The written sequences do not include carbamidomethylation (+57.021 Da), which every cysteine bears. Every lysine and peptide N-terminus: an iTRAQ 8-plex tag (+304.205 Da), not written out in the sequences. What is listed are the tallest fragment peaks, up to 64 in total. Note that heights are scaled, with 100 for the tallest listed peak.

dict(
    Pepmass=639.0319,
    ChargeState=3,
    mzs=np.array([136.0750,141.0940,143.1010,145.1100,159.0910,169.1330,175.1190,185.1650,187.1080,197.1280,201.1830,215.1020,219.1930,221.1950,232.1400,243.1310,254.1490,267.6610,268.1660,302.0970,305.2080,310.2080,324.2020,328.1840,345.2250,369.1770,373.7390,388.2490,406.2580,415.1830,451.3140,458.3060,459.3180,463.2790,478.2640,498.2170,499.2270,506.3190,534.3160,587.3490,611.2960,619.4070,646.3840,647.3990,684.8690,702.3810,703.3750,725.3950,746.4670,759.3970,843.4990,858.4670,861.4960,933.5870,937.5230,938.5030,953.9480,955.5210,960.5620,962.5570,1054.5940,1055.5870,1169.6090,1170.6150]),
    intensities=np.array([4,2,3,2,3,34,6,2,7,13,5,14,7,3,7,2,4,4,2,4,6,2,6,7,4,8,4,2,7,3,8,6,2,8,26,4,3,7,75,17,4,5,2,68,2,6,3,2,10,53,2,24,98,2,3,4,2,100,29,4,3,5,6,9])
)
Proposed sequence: TGAIVDVPVGN(deam)ELLGR
Est. probability: 99%
Elemental formula: C77[13C]7H143N22[15N]O27; Theoretical neutral mass: 1914.0729 Da; Share of listed intensity explained: 86%; Bonds covered: 15 of 15
Explained peaks: 169.1330 [internal VP-CO], 175.1190 [y1], 187.1080 [internal VD-CO], 197.1280 [internal VP], 215.1020 [internal VD], 232.1400 [y2], 243.1310 [internal EL], 254.1490 [internal PVG], 302.0970 [internal GN(deam)E], 328.1840 [internal IVD], 345.2250 [y3], 369.1770 [internal PVGN(deam)], 406.2580 [b1], 415.1830 [internal GN(deam)EL], 458.3060 [y4], 463.2790 [b2], 478.2640 [y9++], 498.2170 [internal PVGN(deam)E], 506.3190 [a3], 534.3160 [b3], 587.3490 [y5], 619.4070 [a4], 647.3990 [b4], 702.3810 [y6], 746.4670 [b5], 759.3970 [y7], 858.4670 [y8], 861.4960 [b6], 938.5030 [y9-NH3], 955.5210 [y9], 960.5620 [b7], 1054.5940 [y10], 1169.6090 [y11]

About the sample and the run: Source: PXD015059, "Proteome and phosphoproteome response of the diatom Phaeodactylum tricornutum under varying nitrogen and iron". The sample was obtained from Phaeodactylum tricornutum. The sample: material: cells. Proteins were subjected to digestion with trypsin. Note that the instrument was LTQ Orbitrap Velos.